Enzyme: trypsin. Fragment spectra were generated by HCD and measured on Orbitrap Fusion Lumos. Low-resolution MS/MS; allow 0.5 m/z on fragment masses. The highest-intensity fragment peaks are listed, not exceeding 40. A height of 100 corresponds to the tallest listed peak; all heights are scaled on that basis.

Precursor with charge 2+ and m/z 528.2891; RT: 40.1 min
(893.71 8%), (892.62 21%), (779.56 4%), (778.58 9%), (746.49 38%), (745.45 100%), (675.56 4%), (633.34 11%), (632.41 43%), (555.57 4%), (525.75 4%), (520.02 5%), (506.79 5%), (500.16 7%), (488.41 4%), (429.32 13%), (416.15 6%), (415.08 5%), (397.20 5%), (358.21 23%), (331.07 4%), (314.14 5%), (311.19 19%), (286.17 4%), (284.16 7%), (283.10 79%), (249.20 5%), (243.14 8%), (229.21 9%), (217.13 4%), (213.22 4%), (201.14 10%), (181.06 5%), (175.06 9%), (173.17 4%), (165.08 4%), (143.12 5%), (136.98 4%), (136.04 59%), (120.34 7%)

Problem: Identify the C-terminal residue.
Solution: Arginine, written R.

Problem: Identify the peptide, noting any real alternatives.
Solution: YFLCLQLR
Certainty: fairly confident
Other contenders: none

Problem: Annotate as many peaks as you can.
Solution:
745.45,y6
283.10,a2
632.41,y5
746.49,y6 isotope
892.62,y7
311.19,b2
633.34,y5 isotope
175.06,y1
893.71,y7 isotope
416.15,y3

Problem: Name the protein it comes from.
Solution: Band 4.1-like protein 2 (Epb41l2, O70318), residues 304 to 311.

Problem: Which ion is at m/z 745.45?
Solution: m/z 745.45 represents y6, namely the last 6 residues (LCLQLR), charge 1+.

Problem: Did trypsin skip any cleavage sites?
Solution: No, none.